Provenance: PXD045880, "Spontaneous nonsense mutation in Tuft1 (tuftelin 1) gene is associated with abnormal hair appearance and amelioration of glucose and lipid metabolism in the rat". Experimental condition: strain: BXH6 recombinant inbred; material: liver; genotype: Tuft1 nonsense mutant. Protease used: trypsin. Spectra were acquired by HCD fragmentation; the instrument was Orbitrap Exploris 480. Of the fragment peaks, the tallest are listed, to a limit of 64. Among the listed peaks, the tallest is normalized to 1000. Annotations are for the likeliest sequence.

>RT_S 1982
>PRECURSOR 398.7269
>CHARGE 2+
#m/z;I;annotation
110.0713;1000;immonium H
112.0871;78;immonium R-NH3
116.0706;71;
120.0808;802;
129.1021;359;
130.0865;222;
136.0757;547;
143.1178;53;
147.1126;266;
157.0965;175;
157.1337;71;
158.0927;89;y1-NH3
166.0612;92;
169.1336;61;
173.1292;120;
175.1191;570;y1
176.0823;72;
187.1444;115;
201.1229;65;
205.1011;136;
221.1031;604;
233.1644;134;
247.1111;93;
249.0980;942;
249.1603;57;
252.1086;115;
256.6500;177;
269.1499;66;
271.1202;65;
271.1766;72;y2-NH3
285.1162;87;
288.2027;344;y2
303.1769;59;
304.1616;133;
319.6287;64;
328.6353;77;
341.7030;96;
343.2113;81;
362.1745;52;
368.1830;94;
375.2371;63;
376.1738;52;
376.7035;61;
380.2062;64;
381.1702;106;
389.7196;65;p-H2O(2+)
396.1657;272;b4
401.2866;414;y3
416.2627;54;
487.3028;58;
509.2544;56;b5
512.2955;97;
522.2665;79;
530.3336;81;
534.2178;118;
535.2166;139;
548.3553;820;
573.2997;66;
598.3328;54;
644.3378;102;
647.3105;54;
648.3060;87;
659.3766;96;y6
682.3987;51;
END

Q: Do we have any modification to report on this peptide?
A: No modification to report.

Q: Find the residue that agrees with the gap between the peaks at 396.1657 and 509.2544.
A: Observed 113.0887, residue mass 113.0841, matched to leucine or isoleucine (L/I).

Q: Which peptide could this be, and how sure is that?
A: HGSNILR
How sure: probable